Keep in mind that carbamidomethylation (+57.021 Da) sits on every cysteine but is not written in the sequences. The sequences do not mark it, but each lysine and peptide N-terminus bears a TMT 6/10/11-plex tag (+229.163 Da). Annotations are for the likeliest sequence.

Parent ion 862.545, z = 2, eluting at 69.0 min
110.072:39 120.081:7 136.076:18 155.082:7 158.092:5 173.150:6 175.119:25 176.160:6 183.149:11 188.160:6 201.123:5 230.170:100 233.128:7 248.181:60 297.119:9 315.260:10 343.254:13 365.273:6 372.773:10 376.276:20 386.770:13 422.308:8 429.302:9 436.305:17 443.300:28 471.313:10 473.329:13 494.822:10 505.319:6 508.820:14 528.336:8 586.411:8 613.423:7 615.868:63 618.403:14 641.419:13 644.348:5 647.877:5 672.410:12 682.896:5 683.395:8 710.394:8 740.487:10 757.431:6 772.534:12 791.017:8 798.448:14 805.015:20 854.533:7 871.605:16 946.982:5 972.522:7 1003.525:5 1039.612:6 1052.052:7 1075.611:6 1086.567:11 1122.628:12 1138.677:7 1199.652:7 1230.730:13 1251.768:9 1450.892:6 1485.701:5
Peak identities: whole tag = 230.170, a1 = 315.260, b1 = 343.254, b2 = 471.313, y2 = 473.329, b3 = 528.336, y3 = 586.411, a4 = 613.423, b4 = 641.419, b5 = 740.487, b11 2+ = 805.015, b6 = 854.533, b8 = 1039.612, b9 = 1138.677, b10 = 1251.768
Proposed sequence: LQGLVNQGVLKP [0.99]
Formula: C73[13C]8H140N18[15N]2O20; Matched intensity: 28%; Order not shown by the fragments: Q7-G8

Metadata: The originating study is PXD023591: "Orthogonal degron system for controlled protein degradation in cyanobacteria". Sample species: Synechococcus elongatus PCC 7942 = FACHB-805. The proteins underwent trypsin digestion.